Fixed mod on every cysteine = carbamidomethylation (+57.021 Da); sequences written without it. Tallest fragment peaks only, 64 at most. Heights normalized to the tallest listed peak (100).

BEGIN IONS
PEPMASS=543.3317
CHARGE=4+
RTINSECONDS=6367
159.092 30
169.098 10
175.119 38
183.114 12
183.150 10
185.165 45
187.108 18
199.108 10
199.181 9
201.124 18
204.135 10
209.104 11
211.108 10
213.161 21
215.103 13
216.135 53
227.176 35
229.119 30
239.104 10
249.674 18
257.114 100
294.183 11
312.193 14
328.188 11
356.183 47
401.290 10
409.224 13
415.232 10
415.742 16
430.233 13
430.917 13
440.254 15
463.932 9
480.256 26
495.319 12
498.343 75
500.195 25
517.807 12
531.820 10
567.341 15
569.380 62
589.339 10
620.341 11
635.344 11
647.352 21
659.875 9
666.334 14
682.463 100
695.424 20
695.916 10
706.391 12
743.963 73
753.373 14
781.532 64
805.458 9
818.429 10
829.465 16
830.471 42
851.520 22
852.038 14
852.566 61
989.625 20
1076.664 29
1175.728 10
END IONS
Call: (+42.01)-VDVISKPTLVSHAVIAPILR - 85%
Modified residues: acetylation on the N-terminus
Molecular formula: C100H172N26O27
Mass error: +4.2 ppm
Explained intensity: 72%
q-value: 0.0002
Protein match: Putative cuticle protein (BmorCPH7, C0H6G3)
Position in protein: 150-169
Order taken from the database: V1-D2, S5-K6, P7-L9
Labelled peaks: {"y1": 175.12, "y3": 401.29, "y4": 498.34, "y4 2+": 249.67, "y5": 569.38, "y6": 682.46, "y7": 781.53, "y8": 852.57, "y9": 989.63, "y9 2+": 495.32, "y10": 1076.66, "y11": 1175.73, "y14 2+": 743.96, "y16 2+": 851.52, "b2": 257.11, "b3": 356.18, "b12 2+": 659.88, "b12 3+": 440.25, "b13 3+": 463.93, "b2-H2O": 239.10, "a2": 229.12, "a3": 328.19, "int. AP": 169.10, "int. IS-H2O": 183.11, "int. VI-CO": 185.17, "int. VS": 187.11, "int. PT": 199.11, "int. IL-CO": 199.18, "int. IS": 201.12, "int. HA": 209.10, "int. VI": 213.16, "int. DV": 215.10, "int. SK": 216.14, "int. IL": 227.18, "int. PTL-H2O": 294.18, "int. PTL": 312.19}

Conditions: The sample was obtained from Bombyx mori. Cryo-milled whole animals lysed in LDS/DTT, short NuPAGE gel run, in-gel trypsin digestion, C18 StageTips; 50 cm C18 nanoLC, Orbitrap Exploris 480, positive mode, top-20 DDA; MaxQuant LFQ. enzyme=trypsin. MS2 spectra: HCD, acquired on Orbitrap Exploris 480.